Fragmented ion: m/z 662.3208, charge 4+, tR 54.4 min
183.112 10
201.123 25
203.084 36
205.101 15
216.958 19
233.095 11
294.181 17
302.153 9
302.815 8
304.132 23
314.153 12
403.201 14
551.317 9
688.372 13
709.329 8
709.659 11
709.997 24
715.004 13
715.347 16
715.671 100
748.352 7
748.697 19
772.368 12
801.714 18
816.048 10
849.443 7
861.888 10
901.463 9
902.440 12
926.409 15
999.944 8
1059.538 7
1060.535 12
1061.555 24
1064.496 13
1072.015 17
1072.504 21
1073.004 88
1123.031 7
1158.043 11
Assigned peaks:
294.18  y2
551.32  y4
688.37  y5
902.44  y15++
1073.00  y18++
715.67  y18+++
748.70  y19+++
1158.04  y20++
772.37  y20+++
816.05  y21+++
201.12  b2
403.20  b4
1064.50  y18-NH3++
183.11  b2-H2O
314.15  b3-H2O
203.08  int. MA
205.10  int. TM-CO
233.10  int. TM
302.15  int. MAV
304.13  int. TMA
Matches:
1. VTMAVPEDLREACSNENVHKEFK	90%
PTMs: none | Chemical formula: C112H180N32O38S2 | Explained intensity: 63% | Bond coverage: 8 of 22 | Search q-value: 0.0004 | Precursor neutral mass: 2645.254 Da | Residues the ladder does not order: V1-T2, P6-D8, L9-V18, K20-E21, F22-K23

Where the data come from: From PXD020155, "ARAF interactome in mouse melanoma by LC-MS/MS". The biological source of the sample is Mus musculus. Sample details: strain: NRAS-mutated mouse melanoma cells; material: cultured melanoma cells; medium: HAM F-12 with 10% fetal bovine serum; extract: anti-ARAF immunoprecipitation, on-bead tryptic digest. The proteins had been digested by trypsin. Acquisition: HCD on Q Exactive HF-X.